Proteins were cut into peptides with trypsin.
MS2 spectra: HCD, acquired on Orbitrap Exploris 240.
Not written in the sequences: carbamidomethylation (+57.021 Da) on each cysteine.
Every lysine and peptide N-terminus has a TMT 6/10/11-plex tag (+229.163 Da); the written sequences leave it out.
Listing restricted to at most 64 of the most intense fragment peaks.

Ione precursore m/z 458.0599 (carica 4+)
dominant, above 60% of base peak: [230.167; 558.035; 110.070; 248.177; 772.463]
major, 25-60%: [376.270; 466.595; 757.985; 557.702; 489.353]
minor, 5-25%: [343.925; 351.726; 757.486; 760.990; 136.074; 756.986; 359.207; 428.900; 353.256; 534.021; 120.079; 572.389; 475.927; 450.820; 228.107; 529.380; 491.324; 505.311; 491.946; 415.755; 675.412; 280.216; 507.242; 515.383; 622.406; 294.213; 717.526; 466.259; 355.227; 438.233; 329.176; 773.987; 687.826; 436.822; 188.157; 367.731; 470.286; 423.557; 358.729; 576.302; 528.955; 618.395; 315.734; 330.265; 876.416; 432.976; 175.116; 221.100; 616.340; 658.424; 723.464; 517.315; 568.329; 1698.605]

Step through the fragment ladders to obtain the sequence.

Neutral mass 1828.210 Da (precursor m/z 458.0599, 4+).

Stepping through the y ions from the C-terminus, beginning from water plus a proton (19.018):
y1 376.270: +357.252 = K(+229.16)
y2 505.311: +129.041 = E
y3 618.395: +113.084 = L/I
y4 675.412: +57.017 = G
y5 772.463: +97.051 = P
Interval from the last y ion to the full peptide (MH+): 1056.75 = a stretch that the mass alone does not identify

These singly charged ions give only part of the sequence: {1056.75}PGLEK. L stands for leucine or isoleucine, which have the same mass.

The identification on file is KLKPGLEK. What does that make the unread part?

- [TMT6plex]-K[TMT6plex]LK[TMT6plex]: calculated 1056.763, observed 1056.75
Peptide mass: 1828.232 Da (calculated).

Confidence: 99%
Peak assignments: whole tag 230.167, b1 2+ 294.213, b3 3+ 353.256, y1 376.270, y2 505.311, b3 2+ 529.380, y3 618.395, y4 675.412, y5 772.463